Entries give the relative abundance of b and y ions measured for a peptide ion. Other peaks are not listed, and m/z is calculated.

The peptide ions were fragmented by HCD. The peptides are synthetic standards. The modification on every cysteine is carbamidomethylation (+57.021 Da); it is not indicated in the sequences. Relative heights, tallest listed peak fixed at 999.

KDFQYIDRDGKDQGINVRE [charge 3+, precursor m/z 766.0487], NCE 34
-----
148.060 (74) y_1
244.129 (555) b_2
304.162 (148) y_2
403.230 (130) y_3
408.222 (111) y_7²⁺
517.273 (259) y_4
519.256 (74) b_4
529.783 (37) y_9²⁺
533.769 (37) b_8²⁺
558.294 (92) y_10²⁺
591.283 (74) b_9²⁺
619.794 (37) b_10²⁺
630.357 (130) y_5
682.320 (55) b_5
683.841 (130) b_11²⁺
687.378 (444) y_6
693.858 (814) y_12²⁺
741.355 (148) b_12²⁺
751.371 (315) y_13²⁺
795.404 (37) b_6
805.384 (37) b_13²⁺
807.913 (481) y_14²⁺
815.437 (999) y_7
889.445 (888) y_15²⁺
890.437 (370) b_15²⁺
910.430 (55) b_7
930.464 (278) y_8
953.474 (370) y_16²⁺
1027.009 (740) y_17²⁺
1058.559 (37) y_9
1084.522 (721) y_18²⁺
1115.580 (203) y_10
1181.559 (37) b_9
1230.607 (55) y_11
1238.580 (92) b_10
-----

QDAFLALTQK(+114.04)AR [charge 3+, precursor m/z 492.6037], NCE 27
-----
175.119 (80) y_1
244.093 (60) b_2
244.651 (10) y_3²⁺
246.156 (230) y_2
308.680 (60) y_4²⁺
315.130 (50) b_3
359.204 (330) y_5²⁺
415.746 (170) y_6²⁺
451.264 (160) y_7²⁺
462.198 (70) b_4
488.294 (490) y_3
507.806 (160) y_8²⁺
575.282 (100) b_5
581.341 (50) y_9²⁺
616.353 (719) y_4
616.859 (20) y_10²⁺
646.320 (270) b_6
674.373 (20) y_11²⁺
717.400 (999) y_5
759.404 (50) b_7
830.484 (220) y_6
901.521 (140) y_7
1014.605 (20) y_8
-----

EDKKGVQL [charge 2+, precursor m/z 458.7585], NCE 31
-----
132.102 (999) y_1
245.077 (185) b_2
260.160 (314) y_2
336.724 (357) y_6²⁺
359.229 (200) y_3
393.211 (642) b_7²⁺
394.237 (271) y_7²⁺
544.345 (200) y_5
657.357 (300) b_6
672.440 (357) y_6
785.415 (257) b_7
-----

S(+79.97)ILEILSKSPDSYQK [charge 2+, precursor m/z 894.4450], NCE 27
-----
147.113 (210) y_1
275.171 (150) y_2
281.090 (140) b_2
394.174 (190) b_3
438.235 (100) y_3
523.216 (430) b_4
525.267 (430) y_4
633.340 (250) y_11²⁺
636.300 (250) b_5
697.862 (609) y_12²⁺
737.346 (519) y_6
754.404 (619) y_13²⁺
810.946 (320) y_14²⁺
824.378 (859) y_7
952.473 (390) y_8
1039.505 (999) y_9
1051.543 (130) b_9
1152.589 (869) y_10
1263.623 (230) b_11
1265.674 (410) y_11
1394.716 (190) y_12
-----

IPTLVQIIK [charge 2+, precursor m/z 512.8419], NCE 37
-----
147.113 (310) y_1
211.144 (120) b_2
260.197 (220) y_2
312.192 (220) b_3
373.281 (170) y_3
425.276 (40) b_4
456.300 (689) y_8²⁺
501.340 (240) y_4
524.344 (40) b_5
600.408 (440) y_5
652.403 (380) b_6
713.492 (709) y_6
765.487 (70) b_7
814.540 (999) y_7
911.592 (310) y_8
-----

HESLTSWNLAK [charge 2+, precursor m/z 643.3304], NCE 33
-----
147.113 (500) y_1
218.150 (461) y_2
267.109 (999) b_2
331.234 (179) y_3
354.141 (115) b_3
421.196 (26) b_7²⁺
445.277 (166) y_4
467.225 (90) b_4
478.217 (51) b_8²⁺
534.759 (102) b_9²⁺
568.273 (128) b_5
631.356 (64) y_5
655.305 (256) b_6
718.388 (128) y_6
819.436 (154) y_7
841.384 (128) b_7
932.520 (90) y_8
955.427 (397) b_8
1019.552 (397) y_9
1068.511 (102) b_9
1139.548 (90) b_10
1148.595 (154) y_10
-----

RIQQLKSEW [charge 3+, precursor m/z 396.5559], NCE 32
-----
205.097 (879) y_1
270.192 (719) b_2
398.251 (839) b_3
427.764 (270) b_7²⁺
492.285 (130) b_8²⁺
526.310 (999) b_4
549.267 (190) y_4
639.394 (719) b_5
767.489 (200) b_6
-----

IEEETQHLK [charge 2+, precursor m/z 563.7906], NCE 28
-----
147.113 (100) y_1
243.134 (709) b_2
260.197 (90) y_2
372.177 (100) b_3
397.256 (110) y_3
442.727 (180) y_7²⁺
501.219 (40) b_4
507.249 (320) y_8²⁺
525.314 (60) y_4
602.267 (10) b_5
626.362 (200) y_5
730.325 (10) b_6
755.405 (230) y_6
867.384 (100) b_7
884.447 (999) y_7
980.468 (70) b_8
1013.490 (370) y_8
-----

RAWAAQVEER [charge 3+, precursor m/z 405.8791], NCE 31
-----
175.119 (370) y_1
207.616 (10) b_3²⁺
228.146 (150) b_2
243.135 (40) b_4²⁺
266.640 (20) y_4²⁺
278.653 (40) b_5²⁺
304.162 (460) y_2
366.188 (70) y_6²⁺
401.706 (30) y_7²⁺
414.225 (140) b_3
433.204 (460) y_3
485.262 (999) b_4
494.746 (40) y_8²⁺
530.265 (60) y_9²⁺
532.273 (649) y_4
556.299 (500) b_5
660.331 (549) y_5
684.358 (230) b_6
731.368 (110) y_6
802.405 (60) y_7
988.485 (30) y_8
-----

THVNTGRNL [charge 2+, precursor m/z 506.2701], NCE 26
-----
239.114 (749) b_2
338.182 (280) b_3
440.723 (50) b_8²⁺
452.225 (50) b_4
455.746 (320) y_8²⁺
459.267 (50) y_4
553.273 (20) b_5
560.315 (80) y_5
674.358 (539) y_6
766.395 (10) b_7
773.426 (999) y_7
-----